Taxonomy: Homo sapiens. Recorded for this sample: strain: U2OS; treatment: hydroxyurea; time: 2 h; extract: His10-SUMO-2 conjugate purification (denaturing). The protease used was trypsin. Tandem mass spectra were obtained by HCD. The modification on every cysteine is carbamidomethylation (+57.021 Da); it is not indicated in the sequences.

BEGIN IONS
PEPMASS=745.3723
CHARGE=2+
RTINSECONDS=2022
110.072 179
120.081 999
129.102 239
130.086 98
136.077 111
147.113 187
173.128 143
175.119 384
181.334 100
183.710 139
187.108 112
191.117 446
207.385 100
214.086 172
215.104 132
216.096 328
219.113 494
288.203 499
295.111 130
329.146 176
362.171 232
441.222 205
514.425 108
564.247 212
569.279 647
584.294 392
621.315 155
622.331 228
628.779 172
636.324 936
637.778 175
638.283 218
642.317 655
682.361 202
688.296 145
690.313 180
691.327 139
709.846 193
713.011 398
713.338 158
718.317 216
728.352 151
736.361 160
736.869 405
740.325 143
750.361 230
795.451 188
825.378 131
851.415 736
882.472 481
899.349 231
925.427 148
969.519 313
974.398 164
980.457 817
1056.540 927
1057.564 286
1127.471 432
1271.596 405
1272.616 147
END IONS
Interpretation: AFSQSSSLIQHER
Match probability: 90%
Mods: none | Formula: C63H100N20O22 | Calculated monoisotopic mass: 1488.7321 Da | Mass error: -1.4 ppm | Matched intensity: 43%
Fragment ions: Imm-H at 110.072 | Imm-F at 120.081 | y1+ at 175.119 | a2+ at 191.117 | b2+ at 219.113 | y3+ at 441.222 | y4+ at 569.279 | y10-NH3++ at 584.294 | y11++ at 636.324 | y5+ at 682.361 | y12++ at 709.846 | p-H2O++ at 736.361 | p-NH3++ at 736.869 | y6+ at 795.451 | y7+ at 882.472 | y8+ at 969.519 | y9+ at 1056.540